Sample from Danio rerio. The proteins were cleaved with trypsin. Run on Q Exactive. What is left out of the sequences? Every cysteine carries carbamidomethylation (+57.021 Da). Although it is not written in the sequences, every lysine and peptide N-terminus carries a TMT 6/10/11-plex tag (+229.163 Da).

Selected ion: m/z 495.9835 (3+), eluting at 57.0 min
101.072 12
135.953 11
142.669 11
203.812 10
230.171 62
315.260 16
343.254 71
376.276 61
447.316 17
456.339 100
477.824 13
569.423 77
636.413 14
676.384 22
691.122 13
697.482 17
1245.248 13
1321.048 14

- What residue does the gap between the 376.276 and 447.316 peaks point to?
  The peaks are 71.040 apart, matching alanine (A) with residue mass 71.037.

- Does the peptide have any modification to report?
  No modifications to list.

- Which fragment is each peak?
  imm(Q) (101.072) | cleaved tag (230.171) | a1 (315.260) | b1 (343.254) | y1 (376.276) | y2 (447.316) | b2 (456.339) | b3 (569.423) | y4 (676.384) | b4 (697.482)

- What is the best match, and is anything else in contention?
  1. IILQIDNAK: 99%

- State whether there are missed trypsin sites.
  Missed sites: 0.

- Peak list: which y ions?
  y1, y2 and y4.

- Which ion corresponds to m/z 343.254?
  What appears at m/z 343.254 is b1, namely the first residue (I), charge 1+.